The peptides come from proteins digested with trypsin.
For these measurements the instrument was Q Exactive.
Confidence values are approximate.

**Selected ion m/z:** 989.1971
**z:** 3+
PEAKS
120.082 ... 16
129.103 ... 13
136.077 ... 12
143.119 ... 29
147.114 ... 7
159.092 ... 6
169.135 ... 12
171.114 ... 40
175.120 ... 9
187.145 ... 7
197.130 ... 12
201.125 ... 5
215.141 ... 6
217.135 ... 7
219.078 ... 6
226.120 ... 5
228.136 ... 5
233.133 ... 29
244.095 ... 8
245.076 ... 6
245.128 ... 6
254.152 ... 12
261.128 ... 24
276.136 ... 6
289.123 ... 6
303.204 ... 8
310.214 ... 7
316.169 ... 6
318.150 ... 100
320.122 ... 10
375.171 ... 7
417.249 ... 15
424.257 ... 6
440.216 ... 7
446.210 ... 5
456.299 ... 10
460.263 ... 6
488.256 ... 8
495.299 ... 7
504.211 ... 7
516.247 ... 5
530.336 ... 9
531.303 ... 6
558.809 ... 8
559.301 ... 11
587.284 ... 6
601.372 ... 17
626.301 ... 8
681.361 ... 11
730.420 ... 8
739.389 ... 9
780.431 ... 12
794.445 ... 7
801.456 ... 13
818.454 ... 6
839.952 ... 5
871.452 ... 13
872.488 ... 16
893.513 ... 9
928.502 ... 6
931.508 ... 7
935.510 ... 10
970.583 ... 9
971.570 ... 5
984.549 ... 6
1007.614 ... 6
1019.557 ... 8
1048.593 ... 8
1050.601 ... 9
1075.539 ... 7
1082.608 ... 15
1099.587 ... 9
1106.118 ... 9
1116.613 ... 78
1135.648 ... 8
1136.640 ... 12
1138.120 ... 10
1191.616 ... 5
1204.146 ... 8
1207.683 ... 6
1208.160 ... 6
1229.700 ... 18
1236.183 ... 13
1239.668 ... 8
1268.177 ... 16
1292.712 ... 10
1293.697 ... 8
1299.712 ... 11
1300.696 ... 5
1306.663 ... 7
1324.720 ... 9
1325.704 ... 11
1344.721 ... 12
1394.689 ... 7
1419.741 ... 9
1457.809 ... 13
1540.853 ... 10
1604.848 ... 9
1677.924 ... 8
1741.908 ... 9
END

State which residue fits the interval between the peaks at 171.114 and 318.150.
It works out to 147.036, which fits methionine (M) with oxidation (residue mass 147.035).

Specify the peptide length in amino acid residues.
The peptide is 28 residues long.

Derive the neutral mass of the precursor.
2964.569 Da, found by subtracting 1.00728 from the m/z and multiplying the difference by 3.

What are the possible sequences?
GIM(+15.99)LGADQPVILHM(+15.99)LDIPFAAEALNGVK
Conf.: very high, 99%

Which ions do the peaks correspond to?
147.114 is y1, 303.204 is y3, 417.249 is y4, 530.336 is y5, 601.372 is y6, 730.420 is y7, 801.456 is y8, 872.488 is y9, 1019.557 is y10, 1116.613 is y11, 558.809 is y11^2, 1229.700 is y12, 1344.721 is y13, 1457.809 is y14, 1604.848 is y15, 1741.908 is y16, 871.452 is y16^2, 984.549 is y18^2, 1082.608 is y20^2, 1204.146 is y22^2, 1239.668 is y23^2, 1268.177 is y24^2, 1324.720 is y25^2, 171.114 is b2, 318.150 is b3, 488.256 is b5, 559.301 is b6, 681.361 is b13^2, 129.103 is y1-H2O, 1099.587 is y11-NH3, 1540.853 is y15-CH4SO, 1050.601 is y20-CH4SO^2, 1138.120 is y21-NH3^2, 1236.183 is y24-CH4SO^2, 1292.712 is y25-CH4SO^2, 254.152 is b3-CH4SO, 424.257 is b5-CH4SO, 495.299 is b6-CH4SO, 143.119 is a2, 460.263 is a5, 531.303 is a6, 169.135 is int(PV-CO), 197.130 is int(PV), 217.135 is int(PF-CO), 226.120 is int(QP), 228.136 is int(LN), 233.133 is int(IM(+15.99)-CO), 244.095 is int(DQ), 245.128 is int(PF), 261.128 is int(IM(+15.99)), 310.214 is int(PVI), 316.169 is int(PFA), 440.216 is int(DQPV), 516.247 is int(PFAAE), 587.284 is int(PFAAEA), 120.082 is imm(F)